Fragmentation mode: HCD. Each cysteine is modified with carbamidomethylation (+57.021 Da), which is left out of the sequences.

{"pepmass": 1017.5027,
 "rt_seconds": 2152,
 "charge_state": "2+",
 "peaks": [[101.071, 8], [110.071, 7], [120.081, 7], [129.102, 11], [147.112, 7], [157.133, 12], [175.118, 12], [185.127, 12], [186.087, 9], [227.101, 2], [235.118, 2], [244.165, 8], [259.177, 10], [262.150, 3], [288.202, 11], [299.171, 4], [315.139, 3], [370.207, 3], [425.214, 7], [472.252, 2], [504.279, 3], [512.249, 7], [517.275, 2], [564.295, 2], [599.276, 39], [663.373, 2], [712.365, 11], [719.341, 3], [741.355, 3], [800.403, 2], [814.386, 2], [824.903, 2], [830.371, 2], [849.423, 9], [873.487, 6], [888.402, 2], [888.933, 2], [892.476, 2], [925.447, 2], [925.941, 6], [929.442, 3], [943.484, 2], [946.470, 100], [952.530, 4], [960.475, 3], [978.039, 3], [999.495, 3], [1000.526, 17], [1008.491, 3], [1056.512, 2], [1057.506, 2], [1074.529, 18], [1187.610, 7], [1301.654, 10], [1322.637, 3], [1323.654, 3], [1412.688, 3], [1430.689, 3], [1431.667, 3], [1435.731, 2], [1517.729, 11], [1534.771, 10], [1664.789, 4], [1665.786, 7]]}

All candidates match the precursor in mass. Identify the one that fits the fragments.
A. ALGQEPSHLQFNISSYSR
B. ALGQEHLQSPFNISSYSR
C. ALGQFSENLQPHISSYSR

ALGQFSENLQPHISSYSR, listed as C.

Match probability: 99%
Fragment ions: 101.07 imm Q, 110.07 imm H, 120.08 imm F, 157.13 a2, 175.12 y1, 185.13 b2, 186.09 int(GQ), 235.12 int(PH), 262.15 y2, 299.17 int(LGQ), 370.21 b4, 425.21 y3, 512.25 y4, 517.28 b5, 599.28 y5, 712.37 y6, 830.37 b8-NH3, 849.42 y7, 925.45 y16++, 929.44 y8-NH3, 946.47 y8, 960.48 b9, 1008.49 precursor-H2O++, 1056.51 y9-H2O, 1057.51 y9-NH3, 1074.53 y9, 1187.61 y10, 1301.65 y11, 1322.64 b12, 1412.69 y12-H2O, 1430.69 y12, 1435.73 b13, 1517.73 y13, 1664.79 y14, 1665.79 y14 isotope